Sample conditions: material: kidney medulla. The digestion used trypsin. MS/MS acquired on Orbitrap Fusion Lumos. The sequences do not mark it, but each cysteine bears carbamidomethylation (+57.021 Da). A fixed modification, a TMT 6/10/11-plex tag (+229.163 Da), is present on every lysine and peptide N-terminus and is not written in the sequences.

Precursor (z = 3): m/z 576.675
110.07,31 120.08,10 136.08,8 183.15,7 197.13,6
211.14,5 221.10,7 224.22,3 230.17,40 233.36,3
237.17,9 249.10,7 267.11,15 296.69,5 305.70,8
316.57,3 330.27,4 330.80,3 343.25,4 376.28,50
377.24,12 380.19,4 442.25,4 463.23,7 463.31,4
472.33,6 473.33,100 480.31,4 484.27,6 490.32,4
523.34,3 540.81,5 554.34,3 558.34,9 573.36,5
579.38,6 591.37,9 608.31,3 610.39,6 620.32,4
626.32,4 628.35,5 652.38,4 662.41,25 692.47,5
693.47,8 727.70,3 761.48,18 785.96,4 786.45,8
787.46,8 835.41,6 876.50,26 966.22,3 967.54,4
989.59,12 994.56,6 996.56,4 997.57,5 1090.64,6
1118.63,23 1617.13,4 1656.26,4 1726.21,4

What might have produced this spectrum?
- FLTAVN[+0.9840]LEHPK (high)

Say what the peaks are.
imm H (110.07) | imm F (120.08) | intact tag (230.17) | y2 2+ (237.17) | int. EH-H2O (249.10) | int. EH (267.11) | y3 2+ (305.70) | y1 (376.28) | b1 (377.24) | int. LEH (380.19) | y2 (473.33) | y6 2+ (484.27) | b2 (490.32) | b3-H2O (573.36) | b3 (591.37) | y3 (610.39) | b9 2+ (628.35) | b4 (662.41) | b5 (761.48) | b6 (876.50) | y6 (967.54) | b7 (989.59) | a8 (1090.64) | b8 (1118.63)